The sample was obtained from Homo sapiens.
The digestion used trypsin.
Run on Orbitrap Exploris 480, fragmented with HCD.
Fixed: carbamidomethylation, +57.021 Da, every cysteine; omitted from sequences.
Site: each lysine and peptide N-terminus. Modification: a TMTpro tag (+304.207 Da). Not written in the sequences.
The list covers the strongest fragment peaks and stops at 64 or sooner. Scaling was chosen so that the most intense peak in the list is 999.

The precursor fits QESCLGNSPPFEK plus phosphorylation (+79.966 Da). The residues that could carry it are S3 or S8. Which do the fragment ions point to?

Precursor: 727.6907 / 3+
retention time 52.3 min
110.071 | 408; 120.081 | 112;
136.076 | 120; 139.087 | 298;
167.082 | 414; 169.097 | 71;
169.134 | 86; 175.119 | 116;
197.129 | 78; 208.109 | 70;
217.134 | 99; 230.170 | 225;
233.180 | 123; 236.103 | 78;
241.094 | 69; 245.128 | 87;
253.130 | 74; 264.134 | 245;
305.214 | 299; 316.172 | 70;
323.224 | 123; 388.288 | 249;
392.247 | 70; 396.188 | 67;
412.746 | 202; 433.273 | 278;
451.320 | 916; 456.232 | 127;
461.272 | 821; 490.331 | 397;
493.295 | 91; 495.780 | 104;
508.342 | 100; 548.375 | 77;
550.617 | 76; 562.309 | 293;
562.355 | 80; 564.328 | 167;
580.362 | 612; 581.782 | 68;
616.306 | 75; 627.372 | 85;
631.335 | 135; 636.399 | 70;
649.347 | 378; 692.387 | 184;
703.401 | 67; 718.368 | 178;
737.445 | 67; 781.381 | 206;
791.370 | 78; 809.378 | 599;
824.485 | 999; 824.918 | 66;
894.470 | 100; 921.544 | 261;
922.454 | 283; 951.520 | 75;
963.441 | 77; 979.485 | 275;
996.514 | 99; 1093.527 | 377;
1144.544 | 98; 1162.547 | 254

There is a fit between b3 at 649.347, b4 at 809.378 and b7 at 1093.527 and S8, and none between b3 at 649.347, b4 at 809.378 and b7 at 1093.527 and S3. QESCLGNS[+79.9663]PPFEK, modified at S8.

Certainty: very strong
Annotated peaks: 120.081 imm F, 217.134 int. PF-CO, 245.128 int. PF, 305.214 tag ion, 412.746 y4^2, 433.273 b1, 451.320 y1, 461.272 y5^2, 495.780 y6-H3PO4^2, 562.355 y2-H2O, 580.362 y2, 631.335 b3-H2O, 649.347 b3, 781.381 a4, 791.370 b4-H2O, 809.378 b4, 824.485 y4, 894.470 a5, 921.544 y5, 922.454 b5, 979.485 b6, 1093.527 b7, 1162.547 b8-H3PO4